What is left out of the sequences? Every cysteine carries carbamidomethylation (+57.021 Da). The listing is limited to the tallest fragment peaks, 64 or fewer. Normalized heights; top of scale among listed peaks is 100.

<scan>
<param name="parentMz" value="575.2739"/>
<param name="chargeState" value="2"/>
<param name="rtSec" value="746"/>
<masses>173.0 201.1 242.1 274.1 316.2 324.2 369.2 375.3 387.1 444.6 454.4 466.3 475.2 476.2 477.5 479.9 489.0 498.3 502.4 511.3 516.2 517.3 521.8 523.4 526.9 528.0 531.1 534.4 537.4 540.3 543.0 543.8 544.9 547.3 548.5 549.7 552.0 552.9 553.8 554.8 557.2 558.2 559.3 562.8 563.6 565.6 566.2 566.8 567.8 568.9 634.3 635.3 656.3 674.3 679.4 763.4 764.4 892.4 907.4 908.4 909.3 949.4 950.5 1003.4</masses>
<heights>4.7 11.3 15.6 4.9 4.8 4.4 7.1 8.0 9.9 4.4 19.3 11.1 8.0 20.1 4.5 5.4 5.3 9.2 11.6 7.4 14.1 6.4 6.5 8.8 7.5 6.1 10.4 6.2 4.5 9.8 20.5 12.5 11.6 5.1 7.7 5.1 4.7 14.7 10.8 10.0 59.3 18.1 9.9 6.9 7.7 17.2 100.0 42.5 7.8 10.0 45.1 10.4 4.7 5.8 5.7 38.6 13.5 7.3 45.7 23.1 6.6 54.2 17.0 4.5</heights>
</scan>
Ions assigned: {"274.1": "y(2) +VR", "375.3": "y(3) +T", "476.2": "y(4) +T", "634.3": "y(6) +GT", "763.4": "y(7) +E", "892.4": "y(8) +E", "949.4": "y(9) +G", "475.2": "y(9)++", "201.1": "b(2) +AE", "387.1": "b(4) +GE", "516.2": "b(5) +E", "674.3": "b(7) +GT", "369.2": "b(4)-H2O", "656.3": "b(7)-H2O", "173.0": "a(2)", "566.2": "parent-H2O++", "517.3": "b(5) M+1", "635.3": "y(6) M+1", "764.4": "y(7) M+1", "950.5": "y(9) M+1"}
Rank 1: AEGEEGTTTVR
Certainty: 99%
PTMs: none | Chemical formula: C45H76N14O21 | Precursor mass error: +2.0 ppm | Intensity explained: 42% | Cleavages seen: 7 of 10 | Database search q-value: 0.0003 | Residues the ladder does not order: A1-E2, G6-T7, V10-R11

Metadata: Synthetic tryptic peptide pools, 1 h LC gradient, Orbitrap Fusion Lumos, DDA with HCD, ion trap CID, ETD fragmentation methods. Sample details: run type: standard; material: synthetic tryptic peptide pool. Fragmentation: CID. Fragments were measured at unit resolution, so match them within 0.5 m/z. Material: synthetic peptides.